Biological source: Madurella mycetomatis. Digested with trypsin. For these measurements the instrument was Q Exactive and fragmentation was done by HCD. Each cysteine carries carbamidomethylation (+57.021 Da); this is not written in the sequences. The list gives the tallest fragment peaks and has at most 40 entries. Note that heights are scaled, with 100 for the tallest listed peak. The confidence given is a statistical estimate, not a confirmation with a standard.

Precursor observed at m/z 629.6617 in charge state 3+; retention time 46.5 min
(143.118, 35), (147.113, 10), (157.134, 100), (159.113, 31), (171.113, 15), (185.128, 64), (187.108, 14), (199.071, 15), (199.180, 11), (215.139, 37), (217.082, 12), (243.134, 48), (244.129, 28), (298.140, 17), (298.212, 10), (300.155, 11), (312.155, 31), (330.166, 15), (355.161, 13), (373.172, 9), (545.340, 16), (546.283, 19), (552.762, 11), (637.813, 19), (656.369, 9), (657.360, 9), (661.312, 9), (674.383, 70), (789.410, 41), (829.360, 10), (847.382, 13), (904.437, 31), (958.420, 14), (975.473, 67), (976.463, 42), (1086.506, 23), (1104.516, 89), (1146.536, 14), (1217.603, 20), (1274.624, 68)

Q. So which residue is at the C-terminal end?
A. K (lysine).

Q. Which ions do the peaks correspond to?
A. [(147.113, "y1 +K"), (545.340, "y4 +RLE"), (674.383, "y5 +E"), (789.410, "y6 +D"), (904.437, "y7 +D"), (975.473, "y8 +A"), (1104.516, "y9 +E"), (552.762, "y9(2+)"), (1217.603, "y10 +I"), (1274.624, "y11 +G"), (637.813, "y11(2+)"), (185.128, "b2 +AL"), (298.212, "b3 +L"), (656.369, "y5-H2O"), (657.360, "y5-NH3"), (1086.506, "y9-H2O"), (157.134, "a2"), (143.118, "internal GI-CO"), (159.113, "internal SV-CO"), (171.113, "internal GI"), (187.108, "internal SV"), (199.071, "internal ES-H2O"), (215.139, "internal LE-CO"), (217.082, "internal ES"), (243.134, "internal LE"), (244.129, "internal SVG"), (300.155, "internal GIE"), (312.155, "internal LES-H2O"), (330.166, "internal LES"), (373.172, "internal ESVG")]

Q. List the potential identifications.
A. ALLESVGIEADDERLEK
Estimated confidence: 99%

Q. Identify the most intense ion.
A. m/z 157.134 represents a2, namely the first 2 residues (AL), charge 1+, minus CO.

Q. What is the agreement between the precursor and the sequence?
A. Calc. m/z 629.6617, error 0.0 ppm.

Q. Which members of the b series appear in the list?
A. b2 and b3.

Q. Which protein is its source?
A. 60S acidic ribosomal protein P2 (MMYC01_206726, A0A175W089), residues 25 to 41.